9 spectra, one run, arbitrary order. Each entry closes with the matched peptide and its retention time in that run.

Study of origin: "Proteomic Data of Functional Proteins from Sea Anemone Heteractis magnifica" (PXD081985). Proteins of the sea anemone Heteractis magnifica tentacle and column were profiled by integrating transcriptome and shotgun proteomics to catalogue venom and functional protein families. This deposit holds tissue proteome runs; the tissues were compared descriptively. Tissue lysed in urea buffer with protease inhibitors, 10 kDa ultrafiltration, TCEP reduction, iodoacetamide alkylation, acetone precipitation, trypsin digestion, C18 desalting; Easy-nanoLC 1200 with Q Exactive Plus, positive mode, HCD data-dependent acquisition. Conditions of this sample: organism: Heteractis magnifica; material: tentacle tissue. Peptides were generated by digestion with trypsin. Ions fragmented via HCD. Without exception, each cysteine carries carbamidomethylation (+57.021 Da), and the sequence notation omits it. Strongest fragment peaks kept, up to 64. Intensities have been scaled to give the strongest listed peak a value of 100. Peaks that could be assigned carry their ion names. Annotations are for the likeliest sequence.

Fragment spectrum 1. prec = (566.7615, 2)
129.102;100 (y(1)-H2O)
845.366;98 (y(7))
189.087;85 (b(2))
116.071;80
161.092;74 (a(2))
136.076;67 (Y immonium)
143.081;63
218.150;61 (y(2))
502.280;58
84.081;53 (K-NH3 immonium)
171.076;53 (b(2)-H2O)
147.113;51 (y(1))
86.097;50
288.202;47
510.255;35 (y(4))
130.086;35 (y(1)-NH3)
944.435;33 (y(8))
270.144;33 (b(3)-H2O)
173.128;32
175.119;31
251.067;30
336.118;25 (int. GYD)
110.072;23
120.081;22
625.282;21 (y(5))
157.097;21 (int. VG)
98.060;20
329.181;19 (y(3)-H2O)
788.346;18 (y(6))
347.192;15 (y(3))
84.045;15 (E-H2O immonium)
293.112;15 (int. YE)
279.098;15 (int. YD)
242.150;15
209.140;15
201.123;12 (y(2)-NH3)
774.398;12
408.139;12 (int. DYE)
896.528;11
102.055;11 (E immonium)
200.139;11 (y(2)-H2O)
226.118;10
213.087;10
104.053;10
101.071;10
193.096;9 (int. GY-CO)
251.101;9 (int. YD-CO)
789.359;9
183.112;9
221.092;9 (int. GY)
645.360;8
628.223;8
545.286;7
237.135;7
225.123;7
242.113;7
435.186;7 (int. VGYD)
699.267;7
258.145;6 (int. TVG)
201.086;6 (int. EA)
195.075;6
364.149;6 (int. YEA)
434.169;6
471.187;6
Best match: STVGYDYEAK [99%]
tR = 10.4 min

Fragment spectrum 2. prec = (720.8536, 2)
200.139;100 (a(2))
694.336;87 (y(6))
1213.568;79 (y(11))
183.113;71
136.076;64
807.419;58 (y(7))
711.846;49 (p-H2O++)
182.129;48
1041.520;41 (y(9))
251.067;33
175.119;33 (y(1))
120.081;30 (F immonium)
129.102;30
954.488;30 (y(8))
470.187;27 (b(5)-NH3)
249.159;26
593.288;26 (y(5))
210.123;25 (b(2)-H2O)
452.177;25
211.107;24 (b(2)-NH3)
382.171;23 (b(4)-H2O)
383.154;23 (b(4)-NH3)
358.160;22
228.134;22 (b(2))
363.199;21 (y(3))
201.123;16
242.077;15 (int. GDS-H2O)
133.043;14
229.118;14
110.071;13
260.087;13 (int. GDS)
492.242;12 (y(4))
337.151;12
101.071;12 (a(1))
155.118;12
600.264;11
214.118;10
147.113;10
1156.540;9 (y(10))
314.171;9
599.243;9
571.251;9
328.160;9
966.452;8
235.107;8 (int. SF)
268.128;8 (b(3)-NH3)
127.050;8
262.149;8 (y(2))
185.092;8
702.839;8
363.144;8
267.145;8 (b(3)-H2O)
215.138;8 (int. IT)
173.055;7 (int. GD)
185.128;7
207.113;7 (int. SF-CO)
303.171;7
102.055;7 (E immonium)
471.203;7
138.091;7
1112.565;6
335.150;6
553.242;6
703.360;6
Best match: QVGDSFITTETSR [99%]
tR = 22.0 min

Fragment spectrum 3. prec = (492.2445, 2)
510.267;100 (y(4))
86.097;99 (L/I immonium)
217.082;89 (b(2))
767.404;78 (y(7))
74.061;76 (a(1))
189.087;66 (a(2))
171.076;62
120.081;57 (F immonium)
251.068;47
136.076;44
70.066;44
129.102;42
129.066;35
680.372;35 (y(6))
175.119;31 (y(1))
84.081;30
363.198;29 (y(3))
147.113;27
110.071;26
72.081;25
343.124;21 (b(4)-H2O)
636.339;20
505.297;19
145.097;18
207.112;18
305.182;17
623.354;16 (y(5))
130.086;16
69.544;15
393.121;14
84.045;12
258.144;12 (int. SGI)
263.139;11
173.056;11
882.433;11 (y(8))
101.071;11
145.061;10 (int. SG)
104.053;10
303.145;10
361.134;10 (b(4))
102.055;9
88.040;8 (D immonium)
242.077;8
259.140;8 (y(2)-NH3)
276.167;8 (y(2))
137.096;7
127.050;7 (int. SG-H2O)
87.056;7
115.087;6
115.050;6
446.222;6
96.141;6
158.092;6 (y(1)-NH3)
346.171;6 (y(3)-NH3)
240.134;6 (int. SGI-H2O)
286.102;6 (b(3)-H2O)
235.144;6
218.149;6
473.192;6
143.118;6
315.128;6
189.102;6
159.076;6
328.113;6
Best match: TDSGIFSTR [99%]
tR = 13.5 min

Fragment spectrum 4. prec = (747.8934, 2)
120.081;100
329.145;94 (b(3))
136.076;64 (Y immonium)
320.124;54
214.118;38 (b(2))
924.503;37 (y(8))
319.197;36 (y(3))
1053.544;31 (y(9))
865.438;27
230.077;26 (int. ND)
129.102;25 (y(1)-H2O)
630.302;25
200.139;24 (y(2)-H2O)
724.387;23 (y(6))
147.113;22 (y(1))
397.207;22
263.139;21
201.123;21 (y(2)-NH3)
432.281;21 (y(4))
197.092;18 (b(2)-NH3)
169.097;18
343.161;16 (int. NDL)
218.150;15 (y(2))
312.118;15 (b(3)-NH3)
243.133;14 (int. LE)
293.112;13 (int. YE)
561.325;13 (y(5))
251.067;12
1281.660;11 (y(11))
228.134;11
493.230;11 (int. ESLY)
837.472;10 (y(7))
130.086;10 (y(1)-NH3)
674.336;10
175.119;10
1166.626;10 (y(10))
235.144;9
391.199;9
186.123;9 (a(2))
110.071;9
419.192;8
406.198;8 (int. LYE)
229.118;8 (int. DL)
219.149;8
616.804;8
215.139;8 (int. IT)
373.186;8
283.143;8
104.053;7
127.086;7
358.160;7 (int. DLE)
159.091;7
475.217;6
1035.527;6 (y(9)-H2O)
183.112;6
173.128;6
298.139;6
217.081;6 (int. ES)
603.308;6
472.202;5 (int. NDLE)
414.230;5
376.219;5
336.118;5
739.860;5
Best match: VNDLESLYEITAK [90%]
tR = 48.9 min

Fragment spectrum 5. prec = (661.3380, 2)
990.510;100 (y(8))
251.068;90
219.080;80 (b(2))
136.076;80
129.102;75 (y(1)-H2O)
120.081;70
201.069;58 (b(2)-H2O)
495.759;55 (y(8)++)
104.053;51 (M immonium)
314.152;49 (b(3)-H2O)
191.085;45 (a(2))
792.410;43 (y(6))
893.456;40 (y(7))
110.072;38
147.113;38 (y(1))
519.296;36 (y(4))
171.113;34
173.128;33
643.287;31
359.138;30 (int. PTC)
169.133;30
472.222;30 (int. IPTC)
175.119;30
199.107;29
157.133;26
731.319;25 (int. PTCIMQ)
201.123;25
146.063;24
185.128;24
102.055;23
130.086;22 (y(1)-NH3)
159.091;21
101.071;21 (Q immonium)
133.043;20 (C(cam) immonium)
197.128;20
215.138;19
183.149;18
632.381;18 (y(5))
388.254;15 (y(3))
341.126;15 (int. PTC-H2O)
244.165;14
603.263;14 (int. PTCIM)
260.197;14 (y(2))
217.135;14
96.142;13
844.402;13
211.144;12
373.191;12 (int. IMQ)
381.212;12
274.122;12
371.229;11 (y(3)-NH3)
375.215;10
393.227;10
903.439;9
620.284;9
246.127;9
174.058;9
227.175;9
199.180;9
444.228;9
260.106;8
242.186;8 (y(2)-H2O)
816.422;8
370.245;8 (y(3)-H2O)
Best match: MSIPTCIMQLK [99%]
tR = 50.1 min

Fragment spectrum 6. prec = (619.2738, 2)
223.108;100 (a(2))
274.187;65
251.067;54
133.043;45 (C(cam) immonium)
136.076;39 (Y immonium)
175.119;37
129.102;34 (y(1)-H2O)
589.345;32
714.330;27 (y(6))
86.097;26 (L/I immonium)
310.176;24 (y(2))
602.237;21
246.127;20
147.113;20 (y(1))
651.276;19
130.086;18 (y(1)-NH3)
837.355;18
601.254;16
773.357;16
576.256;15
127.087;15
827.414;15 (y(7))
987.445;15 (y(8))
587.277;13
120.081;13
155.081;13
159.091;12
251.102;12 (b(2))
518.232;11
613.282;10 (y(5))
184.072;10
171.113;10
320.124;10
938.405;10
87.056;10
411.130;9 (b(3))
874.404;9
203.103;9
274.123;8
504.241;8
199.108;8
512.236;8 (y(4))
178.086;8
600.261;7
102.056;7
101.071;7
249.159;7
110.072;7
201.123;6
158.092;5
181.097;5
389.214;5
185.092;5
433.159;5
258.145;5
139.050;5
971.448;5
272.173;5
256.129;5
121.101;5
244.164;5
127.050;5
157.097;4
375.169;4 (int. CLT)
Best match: SYCLTTSDYK [99%]
tR = 14.5 min

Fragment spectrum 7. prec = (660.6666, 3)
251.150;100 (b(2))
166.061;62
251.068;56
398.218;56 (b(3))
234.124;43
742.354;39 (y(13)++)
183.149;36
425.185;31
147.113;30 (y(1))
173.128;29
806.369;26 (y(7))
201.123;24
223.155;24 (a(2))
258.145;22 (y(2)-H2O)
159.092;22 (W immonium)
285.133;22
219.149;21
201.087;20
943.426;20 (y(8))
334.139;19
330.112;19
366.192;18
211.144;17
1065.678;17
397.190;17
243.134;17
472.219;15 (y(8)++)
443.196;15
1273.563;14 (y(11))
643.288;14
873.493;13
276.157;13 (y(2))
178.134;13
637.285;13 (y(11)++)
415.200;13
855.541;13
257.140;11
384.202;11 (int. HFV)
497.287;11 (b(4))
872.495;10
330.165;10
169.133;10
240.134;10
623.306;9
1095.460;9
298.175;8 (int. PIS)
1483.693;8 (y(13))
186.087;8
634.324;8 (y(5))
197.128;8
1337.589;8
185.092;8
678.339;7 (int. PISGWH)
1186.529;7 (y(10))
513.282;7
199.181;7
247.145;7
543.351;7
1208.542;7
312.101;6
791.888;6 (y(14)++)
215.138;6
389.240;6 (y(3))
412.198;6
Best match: IHFVPISGWHGDNMLEK [99%]
tR = 43.8 min

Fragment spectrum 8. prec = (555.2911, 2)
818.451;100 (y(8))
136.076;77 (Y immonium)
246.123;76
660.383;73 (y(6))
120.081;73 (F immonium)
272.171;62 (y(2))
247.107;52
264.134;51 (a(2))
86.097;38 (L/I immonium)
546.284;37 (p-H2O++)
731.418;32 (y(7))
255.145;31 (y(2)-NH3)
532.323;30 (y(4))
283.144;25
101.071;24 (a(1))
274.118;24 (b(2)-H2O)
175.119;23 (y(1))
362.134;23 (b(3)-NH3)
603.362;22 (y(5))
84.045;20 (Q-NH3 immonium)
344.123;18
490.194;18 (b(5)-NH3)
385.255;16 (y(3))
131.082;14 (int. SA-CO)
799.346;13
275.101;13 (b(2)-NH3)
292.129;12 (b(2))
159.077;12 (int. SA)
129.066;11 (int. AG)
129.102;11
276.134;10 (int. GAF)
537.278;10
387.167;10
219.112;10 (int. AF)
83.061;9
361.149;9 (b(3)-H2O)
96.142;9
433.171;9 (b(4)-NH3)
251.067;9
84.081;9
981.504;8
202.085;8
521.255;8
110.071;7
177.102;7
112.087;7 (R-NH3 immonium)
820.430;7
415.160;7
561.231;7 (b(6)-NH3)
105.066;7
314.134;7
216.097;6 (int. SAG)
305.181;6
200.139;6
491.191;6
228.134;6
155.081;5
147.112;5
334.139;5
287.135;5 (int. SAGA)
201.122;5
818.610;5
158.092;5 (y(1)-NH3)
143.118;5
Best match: QYSAGAFIPR [99%]
tR = 25.5 min

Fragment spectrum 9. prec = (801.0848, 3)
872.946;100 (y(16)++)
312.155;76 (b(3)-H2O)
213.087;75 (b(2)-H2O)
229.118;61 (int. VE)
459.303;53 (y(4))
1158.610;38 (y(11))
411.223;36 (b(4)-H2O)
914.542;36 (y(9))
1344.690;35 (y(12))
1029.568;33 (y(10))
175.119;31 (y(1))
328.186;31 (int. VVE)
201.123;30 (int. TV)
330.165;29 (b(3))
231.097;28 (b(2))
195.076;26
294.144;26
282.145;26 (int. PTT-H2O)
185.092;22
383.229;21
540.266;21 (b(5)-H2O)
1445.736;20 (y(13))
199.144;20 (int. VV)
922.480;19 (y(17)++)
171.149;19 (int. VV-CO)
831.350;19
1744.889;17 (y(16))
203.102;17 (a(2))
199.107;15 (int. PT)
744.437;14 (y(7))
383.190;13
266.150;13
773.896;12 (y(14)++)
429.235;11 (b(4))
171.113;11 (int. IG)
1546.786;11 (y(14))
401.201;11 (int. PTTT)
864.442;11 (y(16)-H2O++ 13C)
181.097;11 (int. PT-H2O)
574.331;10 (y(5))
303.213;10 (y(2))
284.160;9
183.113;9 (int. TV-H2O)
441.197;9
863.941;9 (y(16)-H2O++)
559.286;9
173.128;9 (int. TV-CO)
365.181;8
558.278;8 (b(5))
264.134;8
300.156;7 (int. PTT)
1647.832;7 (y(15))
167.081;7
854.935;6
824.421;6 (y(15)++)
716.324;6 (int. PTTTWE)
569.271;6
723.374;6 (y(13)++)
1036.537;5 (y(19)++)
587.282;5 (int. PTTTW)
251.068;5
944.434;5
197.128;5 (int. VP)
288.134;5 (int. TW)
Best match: ETVVEVPTTTWEDIGGLDGVKR [90%]
tR = 51.7 min